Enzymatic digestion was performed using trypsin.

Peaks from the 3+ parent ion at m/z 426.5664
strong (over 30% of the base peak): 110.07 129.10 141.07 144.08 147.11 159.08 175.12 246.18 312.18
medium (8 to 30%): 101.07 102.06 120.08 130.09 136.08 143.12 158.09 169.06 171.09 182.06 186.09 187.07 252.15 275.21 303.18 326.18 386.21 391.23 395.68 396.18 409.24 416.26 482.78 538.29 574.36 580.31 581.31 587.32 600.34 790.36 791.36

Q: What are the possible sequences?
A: NAQDFKEAVKK
Assignment confidence: 0.99

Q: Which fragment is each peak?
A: {"immonium Q": 101.07, "immonium E": 102.06, "immonium F": 120.08, "y1-H2O+": 129.10, "y1-NH3+": 130.09, "y1+": 147.11, "a2+": 158.09, "b2-NH3+": 169.06, "b2+": 186.09, "y2+": 275.21, "y8++": 482.78, "y9-NH3++": 538.29, "y5+": 574.36}

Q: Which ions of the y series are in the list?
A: y1, y2, y5 and y8.

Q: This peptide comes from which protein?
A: Collagen alpha-1(VI) chain (Col6a1, Q04857), residues 682 to 692.

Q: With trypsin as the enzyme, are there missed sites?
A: It contains 2, located after K6 and K10.